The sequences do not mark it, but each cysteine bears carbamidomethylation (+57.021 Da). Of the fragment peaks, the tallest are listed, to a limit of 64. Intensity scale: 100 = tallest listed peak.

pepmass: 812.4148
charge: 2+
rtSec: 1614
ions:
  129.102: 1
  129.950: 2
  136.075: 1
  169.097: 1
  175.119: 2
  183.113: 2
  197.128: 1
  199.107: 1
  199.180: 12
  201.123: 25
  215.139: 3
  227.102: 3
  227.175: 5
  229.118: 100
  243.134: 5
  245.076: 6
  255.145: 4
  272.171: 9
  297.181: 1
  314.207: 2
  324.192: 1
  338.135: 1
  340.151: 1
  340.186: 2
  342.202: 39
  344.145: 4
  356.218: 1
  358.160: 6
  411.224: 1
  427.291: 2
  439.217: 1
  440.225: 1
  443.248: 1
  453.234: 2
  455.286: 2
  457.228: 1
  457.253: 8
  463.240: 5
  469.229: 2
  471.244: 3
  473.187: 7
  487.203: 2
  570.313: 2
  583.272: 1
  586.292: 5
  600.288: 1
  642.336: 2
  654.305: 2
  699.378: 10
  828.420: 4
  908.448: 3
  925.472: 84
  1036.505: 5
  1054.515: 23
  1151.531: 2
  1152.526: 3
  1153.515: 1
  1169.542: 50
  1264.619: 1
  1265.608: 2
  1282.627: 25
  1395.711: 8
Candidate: VEIIDEPELENAPR - 0.99
Mods: none; Chemical formula: C70H114N18O26; Monoisotopic mass: 1622.8152 Da; Precursor error: -0.1 ppm; Explained intensity: 93%; Backbone bonds with an ion: 11 of 13; Taxon: Coprothermobacter proteolyticus; Residues the ladder does not order: V1-E2, N11-A12
Annotated peaks: {"int AP": 169.097, "y(1)": 175.119, "int EP-CO": 199.107, "int II-CO": 199.180, "a(2)": 201.123, "int EI-CO": 215.139, "int EP": 227.102, "int II": 227.175, "b(2)": 229.118, "int EI": 243.134, "int DE": 245.076, "y(2)-NH3": 255.145, "y(2)": 272.171, "a(3)": 314.207, "b(3)-H2O": 324.192, "int IDE-H2O": 340.151, "int PEL": 340.186, "b(3)": 342.202, "int EII": 356.218, "int IDE": 358.160, "a(4)": 427.291, "y(4)-NH3": 440.225, "b(4)": 455.286, "y(4)": 457.253, "y(8)²⁺": 463.240, "int EPEL": 469.229, "int EIID": 471.244, "b(5)": 570.313, "int PELEN": 583.272, "y(5)": 586.292, "int PELENA": 654.305, "y(6)": 699.378, "y(7)": 828.420, "y(8)-NH3": 908.448, "y(8)": 925.472, "y(9)-H2O": 1036.505, "y(9)": 1054.515, "y(10)-H2O": 1151.531, "y(10)-H2O+i": 1152.526, "y(10)": 1169.542, "y(11)-NH3": 1265.608, "y(11)": 1282.627, "y(12)": 1395.711}

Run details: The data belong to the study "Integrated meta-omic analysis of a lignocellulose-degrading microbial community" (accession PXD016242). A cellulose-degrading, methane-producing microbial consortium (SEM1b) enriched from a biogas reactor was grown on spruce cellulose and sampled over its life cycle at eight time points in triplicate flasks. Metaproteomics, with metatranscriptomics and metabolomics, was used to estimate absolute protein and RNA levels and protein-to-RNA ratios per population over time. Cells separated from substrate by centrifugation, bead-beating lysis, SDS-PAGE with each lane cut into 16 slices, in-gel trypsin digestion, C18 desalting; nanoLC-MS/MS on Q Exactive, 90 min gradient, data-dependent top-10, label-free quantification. Conditions of this sample: organism: SEM1b microbial consortium (Ruminiclostridium thermocellum, Coprothermobacter proteolyticus, Methanothermobacter thermautotrophicus and others); material: cells from culture; medium: spruce cellulose medium; time: 13 h. The proteins were cleaved with trypsin. Acquisition: HCD on Q Exactive.